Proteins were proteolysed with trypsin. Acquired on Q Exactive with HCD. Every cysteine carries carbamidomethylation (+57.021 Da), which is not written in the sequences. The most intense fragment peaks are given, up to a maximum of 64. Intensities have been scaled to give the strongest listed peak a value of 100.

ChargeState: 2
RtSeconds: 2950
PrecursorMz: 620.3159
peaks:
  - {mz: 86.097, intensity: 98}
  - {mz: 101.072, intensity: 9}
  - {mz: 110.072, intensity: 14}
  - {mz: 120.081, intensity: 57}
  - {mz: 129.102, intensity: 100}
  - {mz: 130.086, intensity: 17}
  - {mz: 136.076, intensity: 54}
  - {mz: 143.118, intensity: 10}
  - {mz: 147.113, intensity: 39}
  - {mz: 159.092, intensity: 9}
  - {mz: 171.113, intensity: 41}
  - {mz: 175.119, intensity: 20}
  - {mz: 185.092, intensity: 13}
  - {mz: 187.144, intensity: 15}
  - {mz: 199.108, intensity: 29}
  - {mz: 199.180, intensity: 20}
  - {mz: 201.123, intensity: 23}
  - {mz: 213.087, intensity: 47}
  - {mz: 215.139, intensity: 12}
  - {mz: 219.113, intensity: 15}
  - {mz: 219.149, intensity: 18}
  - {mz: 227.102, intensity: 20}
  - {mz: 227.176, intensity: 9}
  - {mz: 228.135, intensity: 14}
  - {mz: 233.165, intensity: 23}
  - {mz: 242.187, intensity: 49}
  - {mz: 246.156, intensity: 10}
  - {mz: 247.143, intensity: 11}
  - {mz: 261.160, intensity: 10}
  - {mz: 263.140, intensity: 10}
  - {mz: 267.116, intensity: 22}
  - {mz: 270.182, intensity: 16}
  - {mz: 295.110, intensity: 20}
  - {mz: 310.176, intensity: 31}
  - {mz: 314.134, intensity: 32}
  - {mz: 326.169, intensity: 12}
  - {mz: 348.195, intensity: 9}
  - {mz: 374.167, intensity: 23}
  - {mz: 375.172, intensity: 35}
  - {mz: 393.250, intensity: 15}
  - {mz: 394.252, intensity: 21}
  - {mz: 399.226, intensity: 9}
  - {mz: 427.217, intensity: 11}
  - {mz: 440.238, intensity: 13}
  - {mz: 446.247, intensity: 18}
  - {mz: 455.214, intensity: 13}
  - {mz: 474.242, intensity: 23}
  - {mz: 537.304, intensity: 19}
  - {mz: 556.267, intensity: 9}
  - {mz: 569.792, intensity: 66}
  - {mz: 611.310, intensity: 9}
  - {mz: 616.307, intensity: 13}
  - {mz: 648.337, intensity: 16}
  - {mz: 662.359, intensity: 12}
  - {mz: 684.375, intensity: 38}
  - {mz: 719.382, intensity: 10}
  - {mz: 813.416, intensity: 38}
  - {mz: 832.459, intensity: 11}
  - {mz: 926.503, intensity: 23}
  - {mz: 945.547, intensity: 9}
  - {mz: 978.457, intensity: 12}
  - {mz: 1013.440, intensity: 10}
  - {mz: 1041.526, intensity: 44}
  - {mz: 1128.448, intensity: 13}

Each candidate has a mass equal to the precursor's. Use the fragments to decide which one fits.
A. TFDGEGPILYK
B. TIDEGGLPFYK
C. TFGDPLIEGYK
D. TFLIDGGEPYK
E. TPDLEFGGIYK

Option: E; peptide: TPDLEFGGIYK. Looking at matched b and y ions, we get 3 for A, 4 for B, 3 for C, 3 for D and 12 for E.

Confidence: high
Labelled peaks:
imm. L/I 86.097
imm. F 120.081
y(1)-18 129.102
y(1)-17 130.086
imm. Y 136.076
y(1) 147.113
a(2) 171.113
int. PD-28 185.092
b(2) 199.108
int. PD 213.087
int. GGI 228.135
y(2) 310.176
b(3) 314.134
int. PDL 326.169
a(4) 399.226
b(4) 427.217
int. PDLE 455.214
y(5) 537.304
b(5) 556.267
y(10)^2+ 569.792
p-18^2+ 611.310
y(6) 684.375
y(7) 813.416
y(8) 926.503
y(9) 1041.526